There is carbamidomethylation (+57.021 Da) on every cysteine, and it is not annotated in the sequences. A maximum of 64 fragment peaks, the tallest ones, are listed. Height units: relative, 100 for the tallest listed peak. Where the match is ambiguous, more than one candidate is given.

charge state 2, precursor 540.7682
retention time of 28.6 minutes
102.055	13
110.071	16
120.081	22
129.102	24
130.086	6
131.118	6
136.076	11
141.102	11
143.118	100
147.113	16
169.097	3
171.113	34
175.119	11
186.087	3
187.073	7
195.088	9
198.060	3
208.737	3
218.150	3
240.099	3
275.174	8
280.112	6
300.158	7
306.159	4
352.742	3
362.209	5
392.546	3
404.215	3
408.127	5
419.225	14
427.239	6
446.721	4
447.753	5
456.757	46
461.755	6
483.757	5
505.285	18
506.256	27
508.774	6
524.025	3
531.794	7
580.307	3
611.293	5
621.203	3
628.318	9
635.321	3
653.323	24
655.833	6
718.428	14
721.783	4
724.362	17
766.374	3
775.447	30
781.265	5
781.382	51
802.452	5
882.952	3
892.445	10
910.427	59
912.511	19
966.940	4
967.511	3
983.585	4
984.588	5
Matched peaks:
102.06  imm. E
120.08  imm. F
129.10  y1-H2O
130.09  y1-NH3
143.12  a2
147.11  y1
171.11  b2
187.07  int. EG
218.15  y2
275.17  y3
300.16  b3
419.23  y5
506.26  y6
635.32  y7-H2O
653.32  y7
724.36  y8
781.38  y9
910.43  y10
Call: GIEGAFSGSGAK [secure, 99%]
Mods: none; Chemical formula: C46H73N13O17; Theoretical neutral mass: 1079.5247 Da; Error: -2.7 ppm; Matched intensity: 55%; Bonds covered: 9 of 11; Protein: Cytosolic non-specific dipeptidase (CNDP2, Q96KP4); Residues: 318-329; Observed mass: 1079.522 Da

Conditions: Organism of origin: Homo sapiens. Frag. method: HCD.